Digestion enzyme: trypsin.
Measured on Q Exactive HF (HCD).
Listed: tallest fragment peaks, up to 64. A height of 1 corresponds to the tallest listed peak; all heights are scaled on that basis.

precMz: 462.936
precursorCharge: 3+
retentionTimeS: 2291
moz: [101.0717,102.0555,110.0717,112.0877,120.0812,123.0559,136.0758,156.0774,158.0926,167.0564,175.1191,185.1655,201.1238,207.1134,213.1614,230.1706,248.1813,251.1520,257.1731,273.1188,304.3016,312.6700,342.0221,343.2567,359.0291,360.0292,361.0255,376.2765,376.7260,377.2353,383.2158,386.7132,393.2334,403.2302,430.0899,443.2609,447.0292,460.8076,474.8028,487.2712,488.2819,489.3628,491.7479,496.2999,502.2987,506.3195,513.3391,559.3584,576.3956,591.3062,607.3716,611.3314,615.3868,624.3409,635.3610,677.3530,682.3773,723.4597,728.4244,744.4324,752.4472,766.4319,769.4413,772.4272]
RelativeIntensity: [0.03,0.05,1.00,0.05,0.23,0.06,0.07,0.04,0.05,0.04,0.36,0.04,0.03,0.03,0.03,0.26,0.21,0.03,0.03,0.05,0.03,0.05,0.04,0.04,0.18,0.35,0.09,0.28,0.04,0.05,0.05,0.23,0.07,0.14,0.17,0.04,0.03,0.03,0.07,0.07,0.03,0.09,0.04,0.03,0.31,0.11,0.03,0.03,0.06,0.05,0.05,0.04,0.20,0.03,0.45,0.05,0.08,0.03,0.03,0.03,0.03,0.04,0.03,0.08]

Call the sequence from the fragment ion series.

The precursor at m/z 462.936 with charge 3+ has a neutral mass of 1385.786 Da.

Stepping through the y ions from the C-terminus, beginning from water plus a proton (19.018):
y1 175.1191: +156.1013 = R
y3 403.2302: +228.1111 = a gap that fits D + L/I, or E + V, or M + P (order open)
y4 502.2987: +99.0685 = V
y5 615.3868: +113.0881 = L/I
y6 752.4472: +137.0604 = H
What is left from the last y ion to MH+: 634.35 = a stretch of undetermined residues

b series, reading in from the N-terminus, initial value a proton (1.007):
b1 393.2334: +392.2261 = Y with the terminal +229.16
b2 506.3195: +113.0861 = L/I
b3 635.3610: +129.0415 = E
b4 772.4272: +137.0662 = H

Putting the steps together: [TMT6plex]-YLEHLV<228.1111>R. This is not a full sequence. I and L are not distinguished.

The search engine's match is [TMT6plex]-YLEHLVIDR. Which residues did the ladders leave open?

228.1111 = ID (calculated 228.111)
Whole peptide: calculated 1385.787 Da, measured 1385.786.

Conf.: 99%
Marked peaks: y1 175.12, y3 403.23, y4 502.30, y5 615.39, y6 752.45, y6++ 376.73, b1 393.23, b2 506.32, b3 635.36, b4 772.43, b4++ 386.71, b5++ 443.26, y1-NH3 158.09, y2-NH3 273.12, a3 607.37, int LV-CO 185.17, int LV 213.16, int HL 251.15, E immonium 102.06, H immonium 110.07, R-NH3 immonium 112.09, Y immonium 136.08, whole tag 230.17